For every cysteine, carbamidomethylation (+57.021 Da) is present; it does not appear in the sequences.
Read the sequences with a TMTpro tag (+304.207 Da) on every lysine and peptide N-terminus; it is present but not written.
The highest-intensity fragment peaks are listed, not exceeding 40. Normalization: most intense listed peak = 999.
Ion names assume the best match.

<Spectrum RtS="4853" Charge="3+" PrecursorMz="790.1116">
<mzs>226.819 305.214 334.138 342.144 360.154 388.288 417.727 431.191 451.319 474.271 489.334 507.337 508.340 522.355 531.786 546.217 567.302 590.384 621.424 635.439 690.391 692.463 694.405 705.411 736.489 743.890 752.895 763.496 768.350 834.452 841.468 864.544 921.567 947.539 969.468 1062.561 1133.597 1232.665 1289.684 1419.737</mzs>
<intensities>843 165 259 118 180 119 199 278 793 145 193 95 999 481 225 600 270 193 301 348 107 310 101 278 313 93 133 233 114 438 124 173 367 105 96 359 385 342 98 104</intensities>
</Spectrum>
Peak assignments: [(451.32, "y1"), (508.34, "y2"), (621.42, "y3"), (692.46, "y4"), (763.50, "y5"), (864.54, "y6"), (489.33, "b2"), (590.38, "b3"), (705.41, "b4"), (834.45, "b5"), (947.54, "b6"), (1062.56, "b7"), (1133.60, "b8"), (1232.67, "b9"), (1289.68, "b10"), (305.21, "tag ion")]
Peptide: AITDELDAVGNTTAAIGK (confidence 0.99)
Modifications: only the fixed ones
Calculated mass: 2367.3143 Da
Precursor error: -0.5 ppm
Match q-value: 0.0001
Source protein: Putative K(+)-stimulated pyrophosphate-energized sodium pump (ppa, Q6MMC1)
Precursor neutral mass: 2367.313 Da
Residues the ladder does not order: A1-I2, N11-T12

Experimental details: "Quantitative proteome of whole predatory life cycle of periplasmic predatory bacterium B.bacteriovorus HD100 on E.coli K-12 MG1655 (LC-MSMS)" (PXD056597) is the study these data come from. The sample was prepared from Bdellovibrio bacteriovorus HD100. Conditions of this sample: strain: HD100 and K-12 MG1655; material: cell pellet; genotype: wild type; medium: Ca/HEPES buffer. Proteins were digested with trypsin. MS/MS acquired on Orbitrap Fusion Lumos.